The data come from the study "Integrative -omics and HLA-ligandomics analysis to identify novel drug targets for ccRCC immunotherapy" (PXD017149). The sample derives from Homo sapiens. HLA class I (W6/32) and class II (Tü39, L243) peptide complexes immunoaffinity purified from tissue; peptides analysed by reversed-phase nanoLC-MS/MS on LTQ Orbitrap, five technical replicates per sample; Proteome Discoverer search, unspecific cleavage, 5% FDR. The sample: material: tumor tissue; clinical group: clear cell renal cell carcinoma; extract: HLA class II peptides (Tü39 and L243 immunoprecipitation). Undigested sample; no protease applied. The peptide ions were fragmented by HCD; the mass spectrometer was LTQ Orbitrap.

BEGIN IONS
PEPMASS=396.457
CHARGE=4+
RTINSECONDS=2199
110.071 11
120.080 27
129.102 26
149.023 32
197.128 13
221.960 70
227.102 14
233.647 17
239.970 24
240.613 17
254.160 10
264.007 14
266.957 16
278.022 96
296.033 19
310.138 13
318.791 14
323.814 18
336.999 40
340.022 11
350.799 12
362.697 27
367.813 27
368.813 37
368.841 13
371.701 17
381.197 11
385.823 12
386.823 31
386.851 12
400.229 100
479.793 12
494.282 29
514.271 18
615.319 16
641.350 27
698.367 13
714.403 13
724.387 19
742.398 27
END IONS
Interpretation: RHSIFTPETNPRAG 99%
Chemical formula: C68H107N23O21; Monoisotopic mass: 1581.8012 Da; Order not shown by the fragments: R1-S3, P7-E8, P11-G14
Marked peaks:
110.071  immonium H
120.080  immonium F
362.697  b6-H2O²⁺
371.701  b6²⁺
381.197  b3
400.229  y4
494.282  b4
514.271  y5
615.319  y6
641.350  b5
714.403  a6
724.387  b6-H2O
742.398  b6